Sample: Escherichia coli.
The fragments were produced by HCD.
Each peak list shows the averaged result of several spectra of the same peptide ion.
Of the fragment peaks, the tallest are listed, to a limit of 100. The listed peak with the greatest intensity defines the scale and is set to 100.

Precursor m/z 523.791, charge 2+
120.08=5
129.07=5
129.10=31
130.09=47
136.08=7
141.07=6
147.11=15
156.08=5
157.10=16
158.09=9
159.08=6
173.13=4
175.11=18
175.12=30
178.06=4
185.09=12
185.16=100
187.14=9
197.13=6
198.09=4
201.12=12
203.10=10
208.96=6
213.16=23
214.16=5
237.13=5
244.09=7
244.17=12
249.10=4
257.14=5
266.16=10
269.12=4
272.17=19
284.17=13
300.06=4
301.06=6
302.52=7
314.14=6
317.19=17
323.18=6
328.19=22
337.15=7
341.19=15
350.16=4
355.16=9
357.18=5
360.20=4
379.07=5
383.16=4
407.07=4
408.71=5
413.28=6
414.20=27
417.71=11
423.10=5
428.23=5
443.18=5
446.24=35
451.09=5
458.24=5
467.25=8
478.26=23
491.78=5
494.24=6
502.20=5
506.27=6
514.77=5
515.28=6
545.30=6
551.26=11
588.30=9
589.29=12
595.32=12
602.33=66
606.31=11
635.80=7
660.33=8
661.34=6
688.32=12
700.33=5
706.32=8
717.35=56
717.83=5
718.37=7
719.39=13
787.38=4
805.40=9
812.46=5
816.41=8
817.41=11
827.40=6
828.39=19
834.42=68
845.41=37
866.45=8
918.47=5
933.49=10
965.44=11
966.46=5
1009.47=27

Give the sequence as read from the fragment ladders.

The neutral mass of the precursor (m/z 523.791, 2+) is 1045.567 Da.

Starting from water plus a proton (19.018), the y series reads from the C-terminus:
y1 147.11: +128.09 = K
y2 284.17: +137.06 = H
y3 341.19: +57.02 = G
y4 478.26: +137.07 = H
y5 606.31: +128.05 = Q
y6 719.39: +113.08 = L/I
y7 834.42: +115.03 = D
y8 933.49: +99.07 = V
From the final y ion to the whole peptide (MH+): 113.08 = L/I

b series, read from the N-terminus, beginning at a proton (1.007):
b2 213.16: +212.15 = possibly L/I + V
b3 328.19: +115.03 = D

Spectrum assigned to LVDIQHGHK (calc. 1045.567 Da). Caveat: nothing in these steps tells L from I.

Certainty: very high, 99%
Labelled peaks: 185.16 (a2) | 834.42 (y7) | 130.09 (y1-NH3) | 129.10 (y1-H2O) | 213.16 (b2) | 478.26 (y4) | 328.19 (b3) | 147.11 (y1) | 341.19 (y3) | 719.39 (y6) | 284.17 (y2) | 589.29 (y5-NH3) | 606.31 (y5) | 417.71 (y7^2) | 817.41 (y7-NH3) | 933.49 (y8) | 266.16 (y2-H2O) | 816.41 (y7-H2O) | 467.25 (y8^2) | 515.28 (p-NH3^2) | 494.24 (internal DIQH) | 323.18 (y3-H2O) | 357.18 (internal DIQ) | 408.71 (y7-H2O^2) | 458.24 (y8-H2O^2) | 360.20 (y6^2)